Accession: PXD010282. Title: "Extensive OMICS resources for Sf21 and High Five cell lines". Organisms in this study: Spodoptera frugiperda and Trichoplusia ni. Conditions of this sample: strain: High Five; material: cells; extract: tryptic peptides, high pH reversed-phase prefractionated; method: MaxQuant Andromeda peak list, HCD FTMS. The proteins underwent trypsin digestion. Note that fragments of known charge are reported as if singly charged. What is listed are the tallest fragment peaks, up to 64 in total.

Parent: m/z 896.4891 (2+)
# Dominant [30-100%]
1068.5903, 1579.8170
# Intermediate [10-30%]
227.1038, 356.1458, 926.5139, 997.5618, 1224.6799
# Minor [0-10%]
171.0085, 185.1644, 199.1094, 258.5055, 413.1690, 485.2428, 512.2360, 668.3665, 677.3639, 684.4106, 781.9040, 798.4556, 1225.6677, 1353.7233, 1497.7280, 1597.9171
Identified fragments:
684.4106 → y6
798.4556 → y7 +N
926.5139 → y8 +Q
997.5618 → y9 +A
1068.5903 → y10 +A
1224.6799 → y12 +GV
1353.7233 → y13 +E
677.3639 → y13^2
1579.8170 → y15 +PE
781.9040 → y15-NH3^2
185.1644 → a2
199.1094 → internal PE-CO
227.1038 → internal PE
356.1458 → internal PEE
413.1690 → internal PEEG
512.2360 → internal PEEGV
Top candidate: VIPEEGVAAQNPQGVRK
P(correct): 99%
Mods: none; Theoretical neutral mass: 1790.9639 Da; Backbone bonds with an ion: 8 of 16; From protein: 2-oxoglutarate dehydrogenase, mitochondrial (LOC113495459, A0A7E5VP95); Location: 894-910; Neutral mass: 1790.964 Da; Residues the ladder does not order: V1-I2, P3-E4, G6-V7, P12-K17